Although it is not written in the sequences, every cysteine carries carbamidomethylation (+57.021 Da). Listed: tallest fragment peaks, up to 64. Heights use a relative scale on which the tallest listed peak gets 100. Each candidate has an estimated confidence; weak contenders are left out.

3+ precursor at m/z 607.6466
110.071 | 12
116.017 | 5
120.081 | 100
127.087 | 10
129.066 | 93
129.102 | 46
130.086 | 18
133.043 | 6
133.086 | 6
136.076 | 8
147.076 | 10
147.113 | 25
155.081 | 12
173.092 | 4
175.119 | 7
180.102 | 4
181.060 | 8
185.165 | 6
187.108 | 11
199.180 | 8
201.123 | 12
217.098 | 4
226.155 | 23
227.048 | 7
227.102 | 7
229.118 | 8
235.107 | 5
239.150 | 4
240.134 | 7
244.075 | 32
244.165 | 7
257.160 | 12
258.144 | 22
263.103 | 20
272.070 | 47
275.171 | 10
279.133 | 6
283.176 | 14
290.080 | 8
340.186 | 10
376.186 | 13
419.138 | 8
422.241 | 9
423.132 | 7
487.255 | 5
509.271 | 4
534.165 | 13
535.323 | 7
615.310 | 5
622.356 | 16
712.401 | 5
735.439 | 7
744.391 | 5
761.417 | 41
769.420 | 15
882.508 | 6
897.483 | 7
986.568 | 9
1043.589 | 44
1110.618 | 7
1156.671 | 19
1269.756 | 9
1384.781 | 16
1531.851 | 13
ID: ECFDLLGPKPELFQK [high]
Molecular formula: C84H129N19O24S
Monoisotopic mass: 1819.9179 Da
Precursor mass error: +0.1 ppm
Explained intensity: 67%
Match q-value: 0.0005
Protein match: Hemolin (LOC118275461, A0A9R0EXC1)
Species: Spodoptera frugiperda
Observed mass: 1819.918 Da
Residues the ladder does not order: E1-C2, P8-K9, P10-E11
Ion assignments: 120.081 = imm(F), 272.070 = b2-H2O+, 129.102 = y1-H2O+, 1043.589 = y9+, 761.417 = y6+, 147.113 = y1+, 226.155 = internal-PK, 258.144 = y2-NH3+, 263.103 = internal-FD, 1156.671 = y10+, 130.086 = y1-NH3+, 1384.781 = y12+, 283.176 = internal-GPK, 376.186 = internal-FDL, 1531.851 = y13+, 534.165 = b4-H2O+, 201.123 = internal-DL-CO, 155.081 = internal-GP, 257.160 = y2-H2O+, 127.087 = internal-GP-CO, 340.186 = internal-PEL, 275.171 = y2+, 422.241 = y3+, 986.568 = y8+, 1269.756 = y11+, 229.118 = internal-DL, 290.080 = b2+, 419.138 = b3-H2O+, 535.323 = y4+, 227.102 = internal-PE, 423.132 = internal-CFD, 133.043 = imm(C(cam)), 235.107 = internal-FD-CO, 744.391 = y6-NH3+, 712.401 = internal-PKPELF, 615.310 = internal-PELFQ, 487.255 = internal-PELF

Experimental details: The study covers Spodoptera frugiperda and Trichoplusia ni. Protein digestion was performed with trypsin. Fragment m/z values are singly charged equivalents where a charge could be assigned, and as recorded otherwise.